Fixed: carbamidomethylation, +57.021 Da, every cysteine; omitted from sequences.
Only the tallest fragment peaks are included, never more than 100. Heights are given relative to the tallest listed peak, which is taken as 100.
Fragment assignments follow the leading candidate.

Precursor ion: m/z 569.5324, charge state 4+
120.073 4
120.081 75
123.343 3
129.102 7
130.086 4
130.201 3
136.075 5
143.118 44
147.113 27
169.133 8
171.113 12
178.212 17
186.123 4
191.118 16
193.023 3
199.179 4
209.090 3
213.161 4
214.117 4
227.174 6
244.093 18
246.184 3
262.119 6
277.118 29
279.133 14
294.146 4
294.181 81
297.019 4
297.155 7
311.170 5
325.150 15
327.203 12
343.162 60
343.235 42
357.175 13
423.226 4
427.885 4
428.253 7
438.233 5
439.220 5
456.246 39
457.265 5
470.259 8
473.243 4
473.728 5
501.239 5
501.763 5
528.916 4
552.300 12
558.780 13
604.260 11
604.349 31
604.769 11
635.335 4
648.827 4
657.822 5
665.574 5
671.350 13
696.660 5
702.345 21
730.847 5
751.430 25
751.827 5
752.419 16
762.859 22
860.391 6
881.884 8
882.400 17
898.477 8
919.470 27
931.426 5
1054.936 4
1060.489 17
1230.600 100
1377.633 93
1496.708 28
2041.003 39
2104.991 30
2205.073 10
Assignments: 147.113 (y1 +K); 246.184 (y2 +V); 343.235 (y3 +P); 604.349 (y5 +FN); 898.477 (y7 +FF); 2104.991 (y17); 702.345 (y17³⁺); 171.113 (b2 +AV); 671.350 (b6); 501.763 (b9²⁺ +PPH); 558.780 (b10²⁺ +N); 1230.600 (b11 +N); 1377.633 (b12 +M[Oxidation]); 762.859 (b13²⁺ +F); 129.102 (y1-H2O); 130.086 (y1-NH3); 2041.003 (y17-CH4SO); 143.118 (a2); 262.119 (int. FN); 311.170 (int. NPV); 501.239 (int. SQRE); 120.081 (immonium F)
Best match: AVSQREPPHNNM[Oxidation]FFFNPVK (confident, 99%)
Modifications: oxidation on M12
Elemental formula: C103H151N29O28S
Error: +0.0 ppm
Bonds covered: 11 of 18
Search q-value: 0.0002

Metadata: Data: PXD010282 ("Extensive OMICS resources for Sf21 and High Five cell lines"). Species in the dataset: Spodoptera frugiperda and Trichoplusia ni. The sample: strain: High Five; material: cells; extract: tryptic peptides, high pH reversed-phase prefractionated; method: MaxQuant Andromeda peak list, HCD FTMS. Protease: trypsin. Note that fragments of known charge are reported as if singly charged.